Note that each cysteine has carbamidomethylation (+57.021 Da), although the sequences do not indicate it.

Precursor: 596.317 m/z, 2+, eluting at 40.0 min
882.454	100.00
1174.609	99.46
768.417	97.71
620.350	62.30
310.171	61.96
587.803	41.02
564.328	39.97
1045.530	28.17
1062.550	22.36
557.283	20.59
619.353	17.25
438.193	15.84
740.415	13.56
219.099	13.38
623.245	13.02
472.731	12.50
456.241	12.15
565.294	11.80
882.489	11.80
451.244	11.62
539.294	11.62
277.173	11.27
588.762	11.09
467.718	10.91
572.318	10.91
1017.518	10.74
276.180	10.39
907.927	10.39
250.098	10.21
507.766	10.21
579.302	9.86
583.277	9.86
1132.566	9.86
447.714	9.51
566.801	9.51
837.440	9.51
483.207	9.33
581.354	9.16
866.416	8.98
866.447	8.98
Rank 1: RFFLGFNYK (prob. 0.99)
Mods: none
Elemental formula: C60H82N14O12
Theoretical neutral mass: 1190.6237 Da
Matched intensity: 43%
Organism: Caulobacter vibrioides
Residues whose order the peaks leave open: R1-F3, G5-F6
Annotation:
882.454	100.00 [b7]
1174.609	99.46 [?]
768.417	97.71 [b6]
620.350	62.30 [?]
310.171	61.96 [y2]
587.803	41.02 [prec-NH3²⁺]
564.328	39.97 [b4]
1045.530	28.17 [b8]
1062.550	22.36 [?]
557.283	20.59 [?]
619.353	17.25 [?]
438.193	15.84 [?]
740.415	13.56 [?]
219.099	13.38 [?]
623.245	13.02 [?]
472.731	12.50 [?]
456.241	12.15 [?]
565.294	11.80 [?]
882.489	11.80 [?]
451.244	11.62 [b3]
539.294	11.62 [?]
277.173	11.27 [?]
588.762	11.09 [?]
467.718	10.91 [?]
572.318	10.91 [?]
1017.518	10.74 [?]
276.180	10.39 [a2]
907.927	10.39 [?]
250.098	10.21 [?]
507.766	10.21 [?]
579.302	9.86 [?]
583.277	9.86 [?]
1132.566	9.86 [?]
447.714	9.51 [?]
566.801	9.51 [?]
837.440	9.51 [?]
483.207	9.33 [?]
581.354	9.16 [?]
866.416	8.98 [?]
866.447	8.98 [?]

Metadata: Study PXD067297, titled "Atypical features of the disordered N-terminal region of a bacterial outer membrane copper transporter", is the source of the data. Sample species: Caulobacter vibrioides NA1000. Recorded for this sample: strain: NA1000; medium: PYE. Peptides were produced with trypsin as the protease. Which instrument? timsTOF Pro.